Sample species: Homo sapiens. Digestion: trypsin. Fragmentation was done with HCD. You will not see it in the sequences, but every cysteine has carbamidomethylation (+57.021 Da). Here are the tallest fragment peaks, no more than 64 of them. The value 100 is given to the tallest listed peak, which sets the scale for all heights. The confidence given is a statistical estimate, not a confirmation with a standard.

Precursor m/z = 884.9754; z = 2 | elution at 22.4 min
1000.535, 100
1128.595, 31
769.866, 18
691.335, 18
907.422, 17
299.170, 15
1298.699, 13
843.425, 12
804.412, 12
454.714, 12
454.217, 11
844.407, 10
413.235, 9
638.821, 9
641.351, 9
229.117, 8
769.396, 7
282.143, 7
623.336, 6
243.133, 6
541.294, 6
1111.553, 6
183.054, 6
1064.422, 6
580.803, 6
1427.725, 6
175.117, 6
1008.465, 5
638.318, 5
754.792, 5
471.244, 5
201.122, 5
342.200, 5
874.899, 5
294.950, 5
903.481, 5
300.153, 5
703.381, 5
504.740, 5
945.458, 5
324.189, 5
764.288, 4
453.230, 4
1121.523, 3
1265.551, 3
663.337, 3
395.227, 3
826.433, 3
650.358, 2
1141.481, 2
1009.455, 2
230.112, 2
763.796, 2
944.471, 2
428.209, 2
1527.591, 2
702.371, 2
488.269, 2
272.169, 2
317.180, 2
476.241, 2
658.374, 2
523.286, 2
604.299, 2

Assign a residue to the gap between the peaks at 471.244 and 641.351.
Observed 170.107, residue mass 170.106, matched to lysine (K) with acetylation.

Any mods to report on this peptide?
Yes, it carries acetylation on K5.

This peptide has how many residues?
The peptide has 15 residues.

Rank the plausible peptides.
EVLEK(ac)QPVLSQTEAR (confident, 99%)

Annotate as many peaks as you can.
y1 (175.117); a2 (201.122); b2 (229.117); int. QT (230.112); int. LE (243.133); int. EK(ac)-H2O (282.143); int. K(ac)Q (299.170); int. EK(ac) (300.153); b3-H2O (324.189); b3 (342.200); int. LEK(ac)-H2O (395.227); int. LEK(ac) (413.235); int. EK(ac)Q (428.209); b4-H2O (453.230); b4 (471.244); y4 (476.241); int. LEK(ac)Q (541.294); y5 (604.299); b5-H2O (623.336); b5 (641.351); y6 (691.335); b6 (769.396); y7 (804.412); y8 (903.481); y9 (1000.535); y10-NH3 (1111.553); y10 (1128.595); y11 (1298.699); y12 (1427.725)

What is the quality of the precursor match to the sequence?
The calculated m/z equals 884.9756; accordingly, the error equals -0.2 ppm.

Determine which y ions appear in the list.
y1, y4, y5, y6, y7, y8, y9, y10, y11 and y12.

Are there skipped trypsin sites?
No, none.